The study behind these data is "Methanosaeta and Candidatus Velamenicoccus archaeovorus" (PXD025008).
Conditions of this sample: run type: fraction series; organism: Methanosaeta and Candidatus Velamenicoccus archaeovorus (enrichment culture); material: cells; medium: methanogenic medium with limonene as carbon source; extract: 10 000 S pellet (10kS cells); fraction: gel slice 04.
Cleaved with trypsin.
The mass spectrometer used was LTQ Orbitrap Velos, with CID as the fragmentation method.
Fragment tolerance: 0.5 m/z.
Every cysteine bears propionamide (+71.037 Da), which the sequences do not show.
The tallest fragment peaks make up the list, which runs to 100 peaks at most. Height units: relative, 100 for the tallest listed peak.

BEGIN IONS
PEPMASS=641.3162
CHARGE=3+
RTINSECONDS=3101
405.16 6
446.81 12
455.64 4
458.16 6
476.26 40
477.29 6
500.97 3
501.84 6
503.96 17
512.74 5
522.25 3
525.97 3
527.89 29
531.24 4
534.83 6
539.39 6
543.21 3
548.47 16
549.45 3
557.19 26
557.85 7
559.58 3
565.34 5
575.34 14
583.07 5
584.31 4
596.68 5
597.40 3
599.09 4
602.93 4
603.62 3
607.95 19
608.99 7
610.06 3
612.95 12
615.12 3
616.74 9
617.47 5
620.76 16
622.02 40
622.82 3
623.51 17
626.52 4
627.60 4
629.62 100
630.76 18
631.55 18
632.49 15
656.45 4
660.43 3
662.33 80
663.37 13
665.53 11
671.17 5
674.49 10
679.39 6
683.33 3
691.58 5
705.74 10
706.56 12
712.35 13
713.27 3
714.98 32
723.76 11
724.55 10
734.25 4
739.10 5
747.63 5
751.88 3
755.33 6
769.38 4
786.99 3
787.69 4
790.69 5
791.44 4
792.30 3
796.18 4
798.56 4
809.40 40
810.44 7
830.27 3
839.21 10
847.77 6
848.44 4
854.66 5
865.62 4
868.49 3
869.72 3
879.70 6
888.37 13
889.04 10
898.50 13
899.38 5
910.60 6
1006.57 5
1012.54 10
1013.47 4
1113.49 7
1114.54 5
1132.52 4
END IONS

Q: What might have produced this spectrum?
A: KVSSYFGENTFSVPTMK, 99%

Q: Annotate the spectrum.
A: 446.81 y8-H2O++; 476.26 y4; 477.29 y4 isotope; 503.96 y9-H2O++; 548.47 b10-H2O++; 557.19 b10++; 565.34 b5; 575.34 y5; 622.02 b11-H2O++; 662.33 y6; 663.37 y6 isotope; 665.53 b12-H2O++; 674.49 b12++; 712.35 b6; 713.27 b6 isotope; 714.98 b13-H2O++; 723.76 b13++; 769.38 b7; 809.40 y7; 810.44 y7 isotope; 888.37 b16++ or y16-H2O++; 898.50 b8; 899.38 b8 isotope; 1012.54 b9; 1013.47 b9 isotope; 1113.49 b10; 1114.54 b10 isotope

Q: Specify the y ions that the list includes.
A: y4, y5, y6 and y7.

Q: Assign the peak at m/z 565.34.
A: Peak m/z 565.34 -> b5: the first 5 residues (KVSSY), charge 1+.

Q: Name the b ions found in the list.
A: b5, b6, b7, b8, b9, b10, b12 and b13.

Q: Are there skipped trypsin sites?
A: The missed-cleavage count is 1, with no cut after K1.